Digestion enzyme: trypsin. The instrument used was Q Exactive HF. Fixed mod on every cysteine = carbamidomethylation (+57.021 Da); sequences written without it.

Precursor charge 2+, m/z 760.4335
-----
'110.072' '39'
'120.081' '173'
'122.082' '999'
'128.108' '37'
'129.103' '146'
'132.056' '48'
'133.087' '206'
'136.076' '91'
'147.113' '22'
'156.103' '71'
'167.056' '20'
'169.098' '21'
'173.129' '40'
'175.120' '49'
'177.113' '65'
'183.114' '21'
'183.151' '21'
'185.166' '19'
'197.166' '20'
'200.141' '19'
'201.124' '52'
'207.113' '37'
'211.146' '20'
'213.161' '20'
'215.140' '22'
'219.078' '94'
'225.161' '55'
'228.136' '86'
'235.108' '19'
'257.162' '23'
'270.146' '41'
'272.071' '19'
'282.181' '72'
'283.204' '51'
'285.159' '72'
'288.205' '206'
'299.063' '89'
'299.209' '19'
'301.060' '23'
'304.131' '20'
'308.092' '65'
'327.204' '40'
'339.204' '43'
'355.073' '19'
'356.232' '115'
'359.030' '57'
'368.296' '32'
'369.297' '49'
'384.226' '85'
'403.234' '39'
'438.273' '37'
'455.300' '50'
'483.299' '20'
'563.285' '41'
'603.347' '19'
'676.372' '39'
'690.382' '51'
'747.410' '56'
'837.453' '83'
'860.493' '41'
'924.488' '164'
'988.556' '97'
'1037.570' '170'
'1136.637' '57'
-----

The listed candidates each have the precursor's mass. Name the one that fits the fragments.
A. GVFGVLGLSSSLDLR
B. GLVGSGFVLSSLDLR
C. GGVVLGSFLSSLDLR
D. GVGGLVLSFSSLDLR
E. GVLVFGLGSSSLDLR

The answer is D, GVGGLVLSFSSLDLR. Ion types: b and y; matched: 5 for A, 6 for B, 7 for C, 11 for D and 5 for E.

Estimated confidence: 99%
Fragment matches:
288.205	y2
120.081	immonium F
1037.570	y9
924.488	y8
129.103	a2
356.232	a5
228.136	internal GGL
384.226	b5
837.453	y7
1136.637	y10
690.382	y6
455.300	a6
175.120	y1
327.204	internal VGGL
403.234	y3
483.299	b6
603.347	y5